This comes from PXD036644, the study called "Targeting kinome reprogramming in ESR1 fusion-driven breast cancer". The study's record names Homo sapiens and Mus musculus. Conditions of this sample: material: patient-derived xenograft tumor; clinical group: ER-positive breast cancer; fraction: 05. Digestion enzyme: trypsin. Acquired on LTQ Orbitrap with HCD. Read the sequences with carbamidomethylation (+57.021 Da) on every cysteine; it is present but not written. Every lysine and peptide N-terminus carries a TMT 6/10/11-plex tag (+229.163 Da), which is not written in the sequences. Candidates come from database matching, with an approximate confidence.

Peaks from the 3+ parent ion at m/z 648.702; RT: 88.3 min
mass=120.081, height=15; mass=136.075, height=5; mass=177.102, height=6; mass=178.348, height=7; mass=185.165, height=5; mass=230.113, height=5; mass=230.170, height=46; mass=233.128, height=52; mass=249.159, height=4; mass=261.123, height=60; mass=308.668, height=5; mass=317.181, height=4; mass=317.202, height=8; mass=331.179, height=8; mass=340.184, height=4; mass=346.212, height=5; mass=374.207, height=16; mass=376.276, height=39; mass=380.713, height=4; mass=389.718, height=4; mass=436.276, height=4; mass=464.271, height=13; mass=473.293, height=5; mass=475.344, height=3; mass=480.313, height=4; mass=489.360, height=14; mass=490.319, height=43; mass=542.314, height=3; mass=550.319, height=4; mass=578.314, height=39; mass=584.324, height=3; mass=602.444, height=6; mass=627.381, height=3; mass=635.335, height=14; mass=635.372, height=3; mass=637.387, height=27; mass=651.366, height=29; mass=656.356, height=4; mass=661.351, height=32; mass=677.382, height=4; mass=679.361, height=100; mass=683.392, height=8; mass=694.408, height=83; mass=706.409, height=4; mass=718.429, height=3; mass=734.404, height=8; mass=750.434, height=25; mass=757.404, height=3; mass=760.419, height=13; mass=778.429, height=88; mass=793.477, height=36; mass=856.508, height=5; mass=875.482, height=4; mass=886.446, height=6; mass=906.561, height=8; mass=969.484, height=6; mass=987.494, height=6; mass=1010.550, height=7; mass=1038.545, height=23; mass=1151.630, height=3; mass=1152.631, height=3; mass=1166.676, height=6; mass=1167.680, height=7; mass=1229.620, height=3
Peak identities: 679.361 (b4), 778.429 (b5), 694.408 (y4), 261.123 (internal PY), 233.128 (internal PY-CO), 230.170 (tag ion), 490.319 (y2), 578.314 (b3), 376.276 (y1), 793.477 (y5), 661.351 (b4-H2O), 651.366 (a4), 637.387 (y3), 750.434 (a5), 1038.545 (b7), 374.207 (internal PYI), 120.081 (Imm-F), 760.419 (b5-H2O), 464.271 (b2), 906.561 (y6), 317.202 (b1), 1010.550 (a7), 1167.680 (y8 iso1), 1166.676 (y8), 136.075 (Imm-Y), 473.293 (y2-NH3), 875.482 (b6), 677.382 (y4-NH3), 436.276 (a2), 550.319 (a3), 1152.631 (b8 iso1), 1151.630 (b8)
Proposed peptide: SFNTVPYIVGFNK
Reliability: confident, 99%
PTMs: only the fixed ones; Elemental formula: C87[13C]8H144N18[15N]2O23; Intensity explained: 83%; Bonds covered: 12 of 12; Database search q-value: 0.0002; Protein: Carboxylesterase 1C (Ces1c, P23953); Location: 328-340; Taxon: Mus musculus; Precursor neutral mass: 1943.084 Da; Residues the ladder does not order: none